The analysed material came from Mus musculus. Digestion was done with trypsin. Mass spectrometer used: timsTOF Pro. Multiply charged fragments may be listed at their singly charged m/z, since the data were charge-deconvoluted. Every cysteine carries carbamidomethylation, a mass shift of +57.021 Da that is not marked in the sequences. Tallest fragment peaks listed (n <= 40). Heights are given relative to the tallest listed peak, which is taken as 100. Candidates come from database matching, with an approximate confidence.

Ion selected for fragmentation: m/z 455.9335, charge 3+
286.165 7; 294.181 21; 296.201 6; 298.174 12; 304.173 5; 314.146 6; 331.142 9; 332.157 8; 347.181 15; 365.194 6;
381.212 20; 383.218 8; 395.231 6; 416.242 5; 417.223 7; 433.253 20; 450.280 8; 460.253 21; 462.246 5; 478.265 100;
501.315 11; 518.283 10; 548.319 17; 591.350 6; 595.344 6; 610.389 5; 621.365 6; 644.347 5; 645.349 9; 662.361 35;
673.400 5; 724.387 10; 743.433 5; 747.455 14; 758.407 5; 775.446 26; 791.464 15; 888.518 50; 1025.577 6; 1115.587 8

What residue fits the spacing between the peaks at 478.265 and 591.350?
The spacing comes out at 113.085. That corresponds to leucine or isoleucine (L/I), residue mass 113.084.

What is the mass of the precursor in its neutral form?
Taking the proton mass 1.00728 off the m/z and then multiplying by 3 gives 1364.779 Da.

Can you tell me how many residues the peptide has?
Residue count: 12.

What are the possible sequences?
LNIHPSLLPSFK
Chance of being right: 99%

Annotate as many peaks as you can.
294.181 = y2, 298.174 = int. PSL, 332.157 = int. PSF, 365.194 = int. NIH, 381.212 = y3, 460.253 = y4-H2O, 462.246 = int. NIHP, 478.265 = y4, 591.350 = y5, 595.344 = int. PSLLPS, 644.347 = b6-H2O, 662.361 = b6, 747.455 = a7, 775.446 = b7, 791.464 = y7, 1025.577 = y9

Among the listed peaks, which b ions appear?
b6 and b7.

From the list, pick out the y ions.
y2, y3, y4, y5, y7 and y9.

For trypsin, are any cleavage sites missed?
The peptide contains none.

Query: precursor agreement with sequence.
From the calculated m/z, 455.9345, an error of -2.2 ppm follows.